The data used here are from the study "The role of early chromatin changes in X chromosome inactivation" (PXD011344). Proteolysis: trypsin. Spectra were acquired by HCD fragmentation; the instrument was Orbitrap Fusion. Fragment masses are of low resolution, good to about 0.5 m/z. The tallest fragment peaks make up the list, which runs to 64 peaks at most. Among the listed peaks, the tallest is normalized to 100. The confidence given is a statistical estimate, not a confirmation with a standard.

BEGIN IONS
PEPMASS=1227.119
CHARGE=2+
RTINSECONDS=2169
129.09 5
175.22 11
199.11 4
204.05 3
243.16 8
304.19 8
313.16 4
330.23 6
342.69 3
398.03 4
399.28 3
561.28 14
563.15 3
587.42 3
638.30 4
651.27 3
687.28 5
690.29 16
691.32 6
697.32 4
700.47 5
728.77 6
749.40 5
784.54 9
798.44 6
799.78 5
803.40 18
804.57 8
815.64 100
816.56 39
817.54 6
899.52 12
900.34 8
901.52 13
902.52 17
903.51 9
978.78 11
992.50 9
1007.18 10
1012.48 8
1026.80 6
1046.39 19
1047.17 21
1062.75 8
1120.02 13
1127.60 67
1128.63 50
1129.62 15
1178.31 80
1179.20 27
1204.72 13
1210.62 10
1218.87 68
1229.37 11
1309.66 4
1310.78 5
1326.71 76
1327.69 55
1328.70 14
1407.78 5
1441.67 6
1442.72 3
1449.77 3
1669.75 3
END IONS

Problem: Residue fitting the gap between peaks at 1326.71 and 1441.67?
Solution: The gap is 114.96, which matches aspartate (D), residue mass 115.03.

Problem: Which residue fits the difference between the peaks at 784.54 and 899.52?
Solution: Subtraction gives 114.98, which matches the residue mass of aspartate (D) (115.03).

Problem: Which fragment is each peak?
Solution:
y(11) 1326.71
b(11) 1127.60
y(11) 13C 1327.69
b(11) 13C 1128.63
y(6) 803.40
y(7) 902.52
y(5) 690.29
y(4) 561.28
b(9) 899.52
y(17)²⁺ 978.78
y(1) 175.22
y(18)²⁺ 1007.18
b(8) 784.54
y(7) 13C 903.51
b(9) 13C 900.34
y(6) 13C 804.57
y(2) 304.19
b(10) 1012.48
y(5) 13C 691.32
y(12) 1441.67
a(13) 1310.78
b(2) 199.11
y(11)-NH3 1309.66
b(3) 313.16
b(7)-H2O 638.30
y(14) 1669.75
y(12) 13C 1442.72

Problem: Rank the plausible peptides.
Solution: VVNQGTGKDLDPNNVVIEQEER (prob. 99%)

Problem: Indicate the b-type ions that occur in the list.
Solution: b2, b3, b8, b9, b10 and b11.

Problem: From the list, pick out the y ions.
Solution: y1, y2, y4, y5, y6, y7, y11, y12, y14, y17 and y18.

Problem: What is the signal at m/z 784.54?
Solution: m/z 784.54 is assigned as b(8), that is, the first 8 residues (VVNQGTGK), charge 1+.